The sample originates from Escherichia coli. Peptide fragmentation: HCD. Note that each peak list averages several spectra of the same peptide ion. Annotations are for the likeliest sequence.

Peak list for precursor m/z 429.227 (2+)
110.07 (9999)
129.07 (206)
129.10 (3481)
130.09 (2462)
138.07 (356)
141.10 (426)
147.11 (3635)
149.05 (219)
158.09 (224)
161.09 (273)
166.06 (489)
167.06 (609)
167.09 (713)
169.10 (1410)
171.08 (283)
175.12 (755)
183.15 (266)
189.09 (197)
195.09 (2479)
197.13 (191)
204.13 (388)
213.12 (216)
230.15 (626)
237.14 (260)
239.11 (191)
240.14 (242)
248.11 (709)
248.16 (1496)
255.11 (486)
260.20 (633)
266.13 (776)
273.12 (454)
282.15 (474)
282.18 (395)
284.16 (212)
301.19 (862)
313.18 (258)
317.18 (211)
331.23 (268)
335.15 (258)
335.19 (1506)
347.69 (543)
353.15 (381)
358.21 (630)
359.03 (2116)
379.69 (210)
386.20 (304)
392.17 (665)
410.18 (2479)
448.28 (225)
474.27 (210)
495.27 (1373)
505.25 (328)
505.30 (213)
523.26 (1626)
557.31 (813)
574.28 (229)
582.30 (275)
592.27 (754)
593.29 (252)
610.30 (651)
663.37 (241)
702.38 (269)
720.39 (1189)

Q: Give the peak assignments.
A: y1 +K 147.11, y2 +T 248.16, y3 +S 335.19, y4 +L 448.28, y5 +G 505.30, y7 +AS 663.37, y8 +G 720.39, b2 +HG 195.09, b3 +A 266.13, b4 +S 353.15, b5 +G 410.18, b6 +L 523.26, b7 +S 610.30, y1-H2O 129.10, y1-NH3 130.09, y2-H2O 230.15, y3-H2O 317.18, y8-H2O 702.38, b3-H2O 248.11, b4-H2O 335.15, b5-H2O 392.17, b6-H2O 505.25, a2 167.09, a6 495.27, a7 582.30, internal GA 129.07, internal ST-CO 161.09, internal ST-H2O 171.08, internal ST 189.09, internal GASG 273.12, immonium H 110.07

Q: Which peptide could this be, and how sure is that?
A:
* HGASGLSTK: firm, 99%